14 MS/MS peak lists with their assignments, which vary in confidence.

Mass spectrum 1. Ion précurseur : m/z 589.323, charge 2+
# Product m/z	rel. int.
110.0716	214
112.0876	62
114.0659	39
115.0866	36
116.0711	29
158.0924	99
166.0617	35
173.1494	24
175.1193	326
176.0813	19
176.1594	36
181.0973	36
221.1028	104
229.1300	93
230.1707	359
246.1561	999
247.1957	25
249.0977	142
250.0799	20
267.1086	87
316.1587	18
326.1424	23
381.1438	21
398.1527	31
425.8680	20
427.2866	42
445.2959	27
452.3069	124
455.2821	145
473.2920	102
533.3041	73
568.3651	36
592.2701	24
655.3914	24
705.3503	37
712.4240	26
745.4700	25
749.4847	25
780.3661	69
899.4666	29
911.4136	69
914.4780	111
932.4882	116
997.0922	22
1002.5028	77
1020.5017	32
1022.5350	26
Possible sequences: unidentified

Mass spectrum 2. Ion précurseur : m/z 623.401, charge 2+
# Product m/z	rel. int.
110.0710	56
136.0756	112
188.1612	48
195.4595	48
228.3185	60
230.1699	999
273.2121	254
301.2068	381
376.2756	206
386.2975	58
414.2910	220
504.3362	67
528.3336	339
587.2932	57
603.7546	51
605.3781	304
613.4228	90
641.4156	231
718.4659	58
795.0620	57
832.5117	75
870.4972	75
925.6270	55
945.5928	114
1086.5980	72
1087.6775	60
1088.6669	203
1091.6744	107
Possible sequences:
- [TMT6plex]-AINLTQK[TMT6plex], good, 95%
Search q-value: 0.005
Taxon: Homo sapiens
Marked peaks:
- tag ion, 230.1699
- b1, 301.2068
- b3, 528.3336
- y3, 605.3781
- a1, 273.2121
- b4, 641.4156
- b2, 414.2910
- y1, 376.2756
- y6, 945.5928
- a4, 613.4228
- y5, 832.5117
- y2, 504.3362
- a2, 386.2975
- y4, 718.4659

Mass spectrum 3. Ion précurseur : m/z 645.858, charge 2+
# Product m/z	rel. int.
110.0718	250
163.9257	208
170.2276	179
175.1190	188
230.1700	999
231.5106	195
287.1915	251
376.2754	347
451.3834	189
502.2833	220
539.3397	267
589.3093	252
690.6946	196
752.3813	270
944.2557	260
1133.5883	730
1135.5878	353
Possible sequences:
- [TMT6plex]-GTNSYYK[TMT6plex], good, 85%
- another sequence or form, speculative, 15%
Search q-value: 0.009
Taxon: Homo sapiens
Marked peaks:
- tag ion, 230.1700
- y1, 376.2754
- b5, 752.3813
- y2, 539.3397
- b4, 589.3093
- b1, 287.1915
- b3, 502.2833

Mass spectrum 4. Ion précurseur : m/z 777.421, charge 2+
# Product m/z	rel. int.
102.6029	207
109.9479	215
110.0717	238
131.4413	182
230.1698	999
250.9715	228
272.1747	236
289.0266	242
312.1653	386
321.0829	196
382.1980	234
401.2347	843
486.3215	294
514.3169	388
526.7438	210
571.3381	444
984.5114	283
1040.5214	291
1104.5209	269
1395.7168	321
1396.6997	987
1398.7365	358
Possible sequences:
- [TMT6plex]-GNLGAGNGNLQGPR, good, 90%
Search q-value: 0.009
Taxon: Homo sapiens
Marked peaks:
- tag ion, 230.1698
- b2, 401.2347
- b4, 571.3381
- b3, 514.3169
- y3-NH3, 312.1653
- a3, 486.3215
- y11, 1040.5214
- b9, 984.5114
- y2, 272.1747

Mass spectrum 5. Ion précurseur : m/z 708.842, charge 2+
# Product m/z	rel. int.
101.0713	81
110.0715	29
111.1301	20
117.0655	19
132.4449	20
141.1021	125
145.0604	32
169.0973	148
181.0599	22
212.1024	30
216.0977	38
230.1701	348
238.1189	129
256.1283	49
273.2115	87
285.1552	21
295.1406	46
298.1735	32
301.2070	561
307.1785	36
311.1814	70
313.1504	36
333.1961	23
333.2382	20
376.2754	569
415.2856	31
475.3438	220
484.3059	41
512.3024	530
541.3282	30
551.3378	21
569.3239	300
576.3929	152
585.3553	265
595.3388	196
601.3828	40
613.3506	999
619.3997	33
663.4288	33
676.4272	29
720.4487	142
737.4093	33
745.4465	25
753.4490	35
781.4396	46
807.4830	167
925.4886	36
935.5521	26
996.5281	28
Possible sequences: none found

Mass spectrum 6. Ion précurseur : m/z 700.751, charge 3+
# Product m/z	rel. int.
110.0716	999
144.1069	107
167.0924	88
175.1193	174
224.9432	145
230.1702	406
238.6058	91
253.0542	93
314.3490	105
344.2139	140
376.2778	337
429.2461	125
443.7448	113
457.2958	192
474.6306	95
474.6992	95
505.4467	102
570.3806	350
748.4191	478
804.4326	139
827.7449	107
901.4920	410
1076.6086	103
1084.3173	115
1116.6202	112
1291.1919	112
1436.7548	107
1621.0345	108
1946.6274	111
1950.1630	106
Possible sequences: not identified

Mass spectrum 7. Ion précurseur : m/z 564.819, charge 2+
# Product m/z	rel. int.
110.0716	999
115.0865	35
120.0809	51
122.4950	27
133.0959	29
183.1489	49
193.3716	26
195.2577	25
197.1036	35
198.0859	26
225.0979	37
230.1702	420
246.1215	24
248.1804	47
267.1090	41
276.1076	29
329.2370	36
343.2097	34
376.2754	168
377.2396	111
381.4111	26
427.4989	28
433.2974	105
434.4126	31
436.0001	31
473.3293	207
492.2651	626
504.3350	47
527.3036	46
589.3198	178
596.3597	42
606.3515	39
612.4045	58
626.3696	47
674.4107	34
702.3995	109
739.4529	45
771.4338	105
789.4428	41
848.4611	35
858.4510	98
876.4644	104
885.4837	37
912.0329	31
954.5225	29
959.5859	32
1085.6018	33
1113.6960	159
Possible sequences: unknown

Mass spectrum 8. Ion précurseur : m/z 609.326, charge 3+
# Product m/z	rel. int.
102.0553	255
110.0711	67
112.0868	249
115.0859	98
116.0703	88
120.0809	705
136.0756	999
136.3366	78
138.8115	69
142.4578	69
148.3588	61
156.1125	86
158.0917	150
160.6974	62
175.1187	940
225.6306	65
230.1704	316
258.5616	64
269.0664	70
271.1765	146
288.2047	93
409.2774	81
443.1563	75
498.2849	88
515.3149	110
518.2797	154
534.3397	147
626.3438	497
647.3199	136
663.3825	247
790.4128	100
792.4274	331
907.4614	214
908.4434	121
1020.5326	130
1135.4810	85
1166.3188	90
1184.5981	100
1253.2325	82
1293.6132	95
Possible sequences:
- [TMT6plex]-ERQYLDEEFVLR, firm, 99%
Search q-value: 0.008
Taxon: Homo sapiens
Marked peaks:
- Y immonium, 136.0756
- y1, 175.1187
- F immonium, 120.0809
- b3-NH3, 626.3438
- y6, 792.4274
- tag ion, 230.1704
- E immonium, 102.0553
- R-NH3 immonium, 112.0868
- y5, 663.3825
- y7, 907.4614
- y1-NH3, 158.0917
- y4, 534.3397
- y2-NH3, 271.1765
- y10-H2O++, 647.3199
- y8, 1020.5326
- b2, 515.3149
- y2, 288.2047
- b2-NH3, 498.2849

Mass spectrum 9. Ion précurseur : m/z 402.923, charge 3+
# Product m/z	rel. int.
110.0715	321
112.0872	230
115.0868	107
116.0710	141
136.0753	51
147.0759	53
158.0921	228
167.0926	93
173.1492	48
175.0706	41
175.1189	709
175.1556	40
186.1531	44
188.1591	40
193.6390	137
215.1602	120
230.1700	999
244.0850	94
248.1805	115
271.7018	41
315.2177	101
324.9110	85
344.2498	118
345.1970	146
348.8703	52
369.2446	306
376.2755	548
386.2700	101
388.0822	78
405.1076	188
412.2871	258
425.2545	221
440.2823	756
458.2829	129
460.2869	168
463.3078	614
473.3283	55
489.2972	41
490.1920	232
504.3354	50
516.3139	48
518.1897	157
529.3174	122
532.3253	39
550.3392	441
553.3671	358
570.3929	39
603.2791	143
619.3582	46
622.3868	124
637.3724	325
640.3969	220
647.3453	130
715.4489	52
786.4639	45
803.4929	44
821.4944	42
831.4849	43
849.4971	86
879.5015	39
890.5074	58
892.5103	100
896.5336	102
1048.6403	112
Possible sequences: none found

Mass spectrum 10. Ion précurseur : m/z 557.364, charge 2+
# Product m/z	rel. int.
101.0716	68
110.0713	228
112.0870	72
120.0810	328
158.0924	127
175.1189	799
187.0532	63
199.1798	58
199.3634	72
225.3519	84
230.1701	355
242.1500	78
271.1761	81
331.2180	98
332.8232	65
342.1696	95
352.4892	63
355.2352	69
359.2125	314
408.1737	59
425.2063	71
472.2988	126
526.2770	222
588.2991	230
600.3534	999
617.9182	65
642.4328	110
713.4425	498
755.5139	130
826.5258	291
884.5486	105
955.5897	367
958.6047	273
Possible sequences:
- [TMT6plex]-EIQILLR, good, 90%
Marked peaks:
- b3, 600.3534
- y1, 175.1189
- b4, 713.4425
- tag ion, 230.1701
- b1, 359.2125
- b5, 826.5258
- y6, 755.5139
- y1-NH3, 158.0924
- b2, 472.2988
- y5, 642.4328
- a1, 331.2180
- y2-NH3, 271.1761
- IQ internal, 242.1500
- R-NH3 immonium, 112.0870
- IQI internal, 355.2352
- Q immonium, 101.0716

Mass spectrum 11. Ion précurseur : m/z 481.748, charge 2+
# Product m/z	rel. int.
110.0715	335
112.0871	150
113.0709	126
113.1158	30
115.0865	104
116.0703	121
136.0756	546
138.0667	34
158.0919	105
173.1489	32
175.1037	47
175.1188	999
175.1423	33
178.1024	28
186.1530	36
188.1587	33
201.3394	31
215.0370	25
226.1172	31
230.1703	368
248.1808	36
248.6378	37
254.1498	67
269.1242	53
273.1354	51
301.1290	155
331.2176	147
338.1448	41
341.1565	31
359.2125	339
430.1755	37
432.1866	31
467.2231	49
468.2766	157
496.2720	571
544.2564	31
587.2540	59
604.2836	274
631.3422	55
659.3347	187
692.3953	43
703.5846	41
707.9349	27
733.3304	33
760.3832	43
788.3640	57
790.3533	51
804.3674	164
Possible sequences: no confident match

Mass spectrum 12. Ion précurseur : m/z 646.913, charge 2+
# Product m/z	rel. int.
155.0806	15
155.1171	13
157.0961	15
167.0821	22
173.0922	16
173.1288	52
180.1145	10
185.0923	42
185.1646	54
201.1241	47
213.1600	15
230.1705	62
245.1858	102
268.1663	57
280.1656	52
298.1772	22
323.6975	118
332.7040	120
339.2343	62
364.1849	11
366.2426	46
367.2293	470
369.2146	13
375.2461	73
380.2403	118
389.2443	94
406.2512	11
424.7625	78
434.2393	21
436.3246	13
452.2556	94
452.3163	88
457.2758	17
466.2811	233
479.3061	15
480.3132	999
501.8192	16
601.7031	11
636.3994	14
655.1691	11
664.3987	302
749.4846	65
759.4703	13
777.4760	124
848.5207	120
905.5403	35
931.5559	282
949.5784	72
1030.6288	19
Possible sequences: unassigned

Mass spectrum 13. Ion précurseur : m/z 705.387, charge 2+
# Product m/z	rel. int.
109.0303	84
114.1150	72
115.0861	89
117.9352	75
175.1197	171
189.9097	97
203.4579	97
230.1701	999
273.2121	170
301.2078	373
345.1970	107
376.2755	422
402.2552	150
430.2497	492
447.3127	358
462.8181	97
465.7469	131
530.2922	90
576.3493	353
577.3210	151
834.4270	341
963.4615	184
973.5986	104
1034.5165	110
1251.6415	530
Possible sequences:
- [TMT6plex]-AEFQEEAK[TMT6plex], good, 85%
- another sequence or form, speculative, 15%
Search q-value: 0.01
Taxon: Homo sapiens
Marked peaks:
- tag ion, 230.1701
- b2, 430.2497
- y1, 376.2755
- b1, 301.2078
- y2, 447.3127
- y3, 576.3493
- b5, 834.4270
- b6, 963.4615
- a1, 273.2121
- b3, 577.3210
- a2, 402.2552

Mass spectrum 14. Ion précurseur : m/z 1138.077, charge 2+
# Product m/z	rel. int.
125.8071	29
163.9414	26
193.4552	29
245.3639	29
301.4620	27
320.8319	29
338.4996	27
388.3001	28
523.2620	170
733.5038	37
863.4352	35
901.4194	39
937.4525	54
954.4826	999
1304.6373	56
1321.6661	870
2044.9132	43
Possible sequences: no reliable match

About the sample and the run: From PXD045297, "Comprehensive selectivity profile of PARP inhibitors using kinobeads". Sampled organism(s): Homo sapiens. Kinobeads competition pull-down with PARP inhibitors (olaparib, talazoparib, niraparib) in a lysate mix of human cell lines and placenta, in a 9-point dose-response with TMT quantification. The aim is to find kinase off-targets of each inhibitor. Lysate mix (HEK293, K-562, placenta, HepG2) incubated with kinobeads and inhibitor dose series (30 uM start, 5-fold dilution); TMT labelled, no offline fractionation, Orbitrap LC-MS/MS. Cleavage enzyme: trypsin.